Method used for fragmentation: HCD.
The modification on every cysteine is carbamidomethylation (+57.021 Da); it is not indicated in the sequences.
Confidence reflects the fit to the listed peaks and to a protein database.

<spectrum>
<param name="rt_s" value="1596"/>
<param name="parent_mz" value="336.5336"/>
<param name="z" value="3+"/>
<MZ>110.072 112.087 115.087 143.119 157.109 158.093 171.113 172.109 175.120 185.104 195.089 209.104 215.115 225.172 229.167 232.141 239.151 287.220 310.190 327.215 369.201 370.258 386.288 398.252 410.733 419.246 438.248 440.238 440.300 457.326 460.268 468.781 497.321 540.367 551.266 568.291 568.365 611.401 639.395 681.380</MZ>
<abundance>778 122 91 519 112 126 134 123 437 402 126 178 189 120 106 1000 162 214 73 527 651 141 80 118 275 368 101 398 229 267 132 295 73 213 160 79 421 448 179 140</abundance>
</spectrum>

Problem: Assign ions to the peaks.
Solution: 175.120 -> y(1) +R, 232.141 -> y(2) +G, 369.201 -> y(3) +H, 185.104 -> y(3)++, 440.238 -> y(4) +A, 568.291 -> y(5) +Q, 681.380 -> y(6) +L, 419.246 -> y(7)++ +R, 171.113 -> b(1) +[Acetyl]-K, 327.215 -> b(2) +R, 440.300 -> b(3) +L, 639.395 -> b(5) +QA, 157.109 -> y(1)-H2O, 158.093 -> y(1)-NH3, 215.115 -> y(2)-NH3, 551.266 -> y(5)-NH3, 410.733 -> y(7)-NH3++, 310.190 -> b(2)-NH3, 143.119 -> a(1), 611.401 -> a(5), 195.089 -> int. HG, 209.104 -> int. AH, 398.252 -> int. RLQ, 110.072 -> Imm-H, 112.087 -> Imm-R-NH3

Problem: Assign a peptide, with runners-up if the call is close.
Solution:
1. [Acetyl]-KRLQAHGR | 99%

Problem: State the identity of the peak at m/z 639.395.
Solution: Peak at m/z 639.395, assigned b(5): the first 5 residues (KRLQA), charge 1+.

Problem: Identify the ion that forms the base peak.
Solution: That's y(2) at m/z 232.141, in other words the last 2 residues (GR), charge 1+.

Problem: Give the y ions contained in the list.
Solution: y1, y2, y3, y4, y5, y6 and y7.

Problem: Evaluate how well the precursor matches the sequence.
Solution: Against the calculated m/z of 336.5334, the error is +0.5 ppm.